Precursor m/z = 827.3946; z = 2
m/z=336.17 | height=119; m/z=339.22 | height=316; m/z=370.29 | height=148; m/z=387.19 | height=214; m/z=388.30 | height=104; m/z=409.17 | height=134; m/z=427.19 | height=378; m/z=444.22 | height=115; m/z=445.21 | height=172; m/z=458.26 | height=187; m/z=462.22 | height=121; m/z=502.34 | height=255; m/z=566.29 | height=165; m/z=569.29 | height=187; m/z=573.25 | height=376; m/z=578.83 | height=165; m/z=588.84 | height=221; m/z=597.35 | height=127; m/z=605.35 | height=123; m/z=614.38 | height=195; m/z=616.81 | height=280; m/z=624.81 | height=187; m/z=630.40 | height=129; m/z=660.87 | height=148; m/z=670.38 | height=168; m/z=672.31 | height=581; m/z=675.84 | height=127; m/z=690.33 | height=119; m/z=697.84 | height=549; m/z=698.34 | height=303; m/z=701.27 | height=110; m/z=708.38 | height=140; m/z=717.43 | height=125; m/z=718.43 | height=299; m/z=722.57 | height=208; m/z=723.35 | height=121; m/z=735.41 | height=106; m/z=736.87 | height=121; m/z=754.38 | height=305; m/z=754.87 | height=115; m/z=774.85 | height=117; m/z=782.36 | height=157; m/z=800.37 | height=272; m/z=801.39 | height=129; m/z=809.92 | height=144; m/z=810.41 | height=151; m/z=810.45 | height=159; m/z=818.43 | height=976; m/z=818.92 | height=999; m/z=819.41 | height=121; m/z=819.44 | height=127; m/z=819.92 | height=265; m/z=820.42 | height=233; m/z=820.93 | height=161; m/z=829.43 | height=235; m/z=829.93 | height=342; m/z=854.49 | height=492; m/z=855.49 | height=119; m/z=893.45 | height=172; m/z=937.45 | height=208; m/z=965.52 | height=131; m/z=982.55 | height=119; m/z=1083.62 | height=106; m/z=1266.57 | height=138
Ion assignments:
| m/z | ion |
|---|---|
| 388.30 | y3 +QLK |
| 502.34 | y4 +N |
| 630.40 | y5 +Q |
| 717.43 | y6 +S |
| 854.49 | y7 +H |
| 982.55 | y8 +Q |
| 605.35 | y10++ +QV |
| 445.21 | b4 |
| 573.25 | b5 +Q |
| 672.31 | b6 +V |
| 800.37 | b7 +Q |
| 937.45 | b8 +H |
| 1266.57 | b11 +SQN |
| 697.84 | b12++ +Q |
| 754.38 | b13++ +L |
| 370.29 | y3-H2O |
| 965.52 | y8-NH3 |
| 427.19 | b4-H2O |
| 782.36 | b7-H2O |
| 818.43 | precursor-H2O++ |
| 801.39 | b7 13C |
| 855.49 | y7 13C |
Possible peptides: {"EGEEQVQHSQNQLK": 0.99}
Modified residues: none | Formula: C67H108N22O27 | Calculated mass: 1652.7754 Da | Mass error: -0.5 ppm | Backbone bonds with an ion: 10 of 13 | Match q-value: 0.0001 | From protein: Uncharacterized protein YML020W (YML020W, Q03722) | Position in protein: 236-249 | Species: Saccharomyces cerevisiae | Neutral mass: 1652.775 Da | Order taken from the database: E1-E4

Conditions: Sample from Saccharomyces cerevisiae. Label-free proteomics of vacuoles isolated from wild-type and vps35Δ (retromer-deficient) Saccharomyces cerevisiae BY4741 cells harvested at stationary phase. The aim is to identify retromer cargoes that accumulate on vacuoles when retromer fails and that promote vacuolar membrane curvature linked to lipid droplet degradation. enzyme=trypsin. Low-resolution MS/MS; allow 0.5 m/z on fragment masses.